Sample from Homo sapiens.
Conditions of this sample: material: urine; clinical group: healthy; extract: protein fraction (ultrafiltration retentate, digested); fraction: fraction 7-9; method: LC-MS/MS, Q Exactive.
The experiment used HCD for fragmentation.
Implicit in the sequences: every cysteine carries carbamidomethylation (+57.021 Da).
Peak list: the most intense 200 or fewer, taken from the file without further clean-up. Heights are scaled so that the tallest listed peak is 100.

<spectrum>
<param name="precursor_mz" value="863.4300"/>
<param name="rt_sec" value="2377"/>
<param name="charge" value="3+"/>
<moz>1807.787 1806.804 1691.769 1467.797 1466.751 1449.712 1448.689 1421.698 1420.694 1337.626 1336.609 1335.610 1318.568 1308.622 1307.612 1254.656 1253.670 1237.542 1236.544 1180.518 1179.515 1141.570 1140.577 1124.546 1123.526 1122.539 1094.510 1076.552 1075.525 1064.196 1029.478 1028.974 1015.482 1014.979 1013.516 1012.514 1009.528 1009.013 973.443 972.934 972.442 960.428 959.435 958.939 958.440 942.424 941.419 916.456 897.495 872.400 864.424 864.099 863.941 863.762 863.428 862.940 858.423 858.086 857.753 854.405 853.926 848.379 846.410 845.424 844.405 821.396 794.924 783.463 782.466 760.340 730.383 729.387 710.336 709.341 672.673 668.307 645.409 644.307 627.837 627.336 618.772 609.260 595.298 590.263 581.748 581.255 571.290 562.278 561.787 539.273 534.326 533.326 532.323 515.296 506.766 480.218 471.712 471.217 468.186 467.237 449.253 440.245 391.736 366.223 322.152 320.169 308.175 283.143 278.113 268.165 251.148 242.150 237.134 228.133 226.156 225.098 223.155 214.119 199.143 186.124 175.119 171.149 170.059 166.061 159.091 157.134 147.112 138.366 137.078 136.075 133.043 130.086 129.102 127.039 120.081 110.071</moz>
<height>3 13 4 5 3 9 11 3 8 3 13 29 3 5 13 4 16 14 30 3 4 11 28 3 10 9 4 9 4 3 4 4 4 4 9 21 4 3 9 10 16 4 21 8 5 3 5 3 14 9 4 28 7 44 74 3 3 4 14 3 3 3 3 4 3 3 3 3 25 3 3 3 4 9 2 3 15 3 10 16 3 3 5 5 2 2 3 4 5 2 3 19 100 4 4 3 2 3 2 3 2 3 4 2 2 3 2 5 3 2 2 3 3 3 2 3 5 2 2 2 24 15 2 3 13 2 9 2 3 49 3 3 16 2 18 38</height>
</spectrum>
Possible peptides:
1) RYFQNYSYGGVIQDDHIPFLR, probability 99%
Molecular formula: C120H170N32O33
Matched intensity: 76%
Species: Homo sapiens
Measured neutral mass: 2587.268 Da
Order not fixed by the main ion series: R1-Y2, P18-L20
What each peak is: immonium H = 110.071 | immonium F = 120.081 | immonium Y = 136.075 | immonium Y iso1 = 137.078 | y1 = 175.119 | int(GGV) = 214.119 | int(HI-CO) = 223.155 | int(IQ) = 242.150 | int(HI) = 251.148 | int(NY) = 278.113 | b2 = 320.169 | y6(2+) = 391.736 | y7-H2O(2+) = 440.245 | y7(2+) = 449.253 | b3 = 467.237 | b7-H2O(2+) = 471.217 | b7-NH3(2+) = 471.712 | b7(2+) = 480.218 | y8(2+) = 506.766 | y4-NH3 = 515.296 | y4 = 532.323 | y4 iso1 = 533.326 | y4 iso2 = 534.326 | y9-H2O(2+) = 561.787 | y9-NH3(2+) = 562.278 | b9-H2O(2+) = 581.255 | b9-NH3(2+) = 581.748 | b9(2+) = 590.263 | b4 = 595.298 | b10(2+) = 618.772 | y10(2+) = 627.336 | y10(2+) iso1 = 627.837 | y5 = 645.409 | b11(2+) = 668.307 | b5 = 709.341 | y6 = 782.466 | y6 iso1 = 783.463 | a6 = 844.405 | b14(2+) = 846.410 | b6-H2O = 854.405 | p-NH3(3+) = 857.753 | p-NH3(3+) iso1 = 858.086 | p-NH3(3+) iso2 = 858.423 | p(3+) = 863.428 | p(3+) iso1 = 863.762 | p(3+) iso2 = 864.099 | b6 = 872.400 | y7 = 897.495 | b7-H2O = 941.419 | b7-H2O iso1 = 942.424 | b7 = 959.435 | b16(2+) = 972.442 | y8 = 1012.514 | y8 iso1 = 1013.516 | b17(2+) = 1028.974 | b17(2+) iso1 = 1029.478 | y9 = 1140.577 | b9 = 1179.515 | b9 iso1 = 1180.518 | b10 = 1236.544 | b10 iso1 = 1237.542 | y10 = 1253.670 | a11 = 1307.612 | a11 iso1 = 1308.622 | b11-NH3 = 1318.568 | b11 = 1335.610 | b11 iso1 = 1336.609 | a12 = 1420.694 | a12 iso1 = 1421.698 | b12 = 1448.689 | y13 = 1466.751 | b14 = 1691.769 | b15 = 1806.804